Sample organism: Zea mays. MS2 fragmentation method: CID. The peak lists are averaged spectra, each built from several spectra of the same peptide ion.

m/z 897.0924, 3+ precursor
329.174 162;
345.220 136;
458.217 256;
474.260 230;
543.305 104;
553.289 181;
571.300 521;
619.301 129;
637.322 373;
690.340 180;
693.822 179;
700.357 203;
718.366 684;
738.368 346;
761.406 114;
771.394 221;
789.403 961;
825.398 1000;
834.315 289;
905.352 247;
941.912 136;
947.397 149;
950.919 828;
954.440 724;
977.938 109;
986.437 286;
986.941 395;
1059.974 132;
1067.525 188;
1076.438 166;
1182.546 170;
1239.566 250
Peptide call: SAAVELFAPSADGSFGDLESTYEAVR
P(correct): 0.99
Modified residues: none | Chemical formula: C118H177N29O43 | Matched intensity: 87%
Assigned peaks:
825.40 y_7
789.40 b_8
950.92 y_18²⁺
954.44 y_8
718.37 b_7
571.30 b_6
986.94 y_19²⁺+i
637.32 y_5
738.37 y_6
986.44 y_19²⁺
458.22 b_5
1239.57 y_11
474.26 y_4
771.39 b_8-H2O
700.36 b_7-H2O
1067.53 y_9
553.29 b_6-H2O
693.82 y_12²⁺
1182.55 y_10
329.17 b_4
941.91 y_18-H2O²⁺
345.22 y_3
1059.97 y_20²⁺
761.41 a_8
543.31 a_6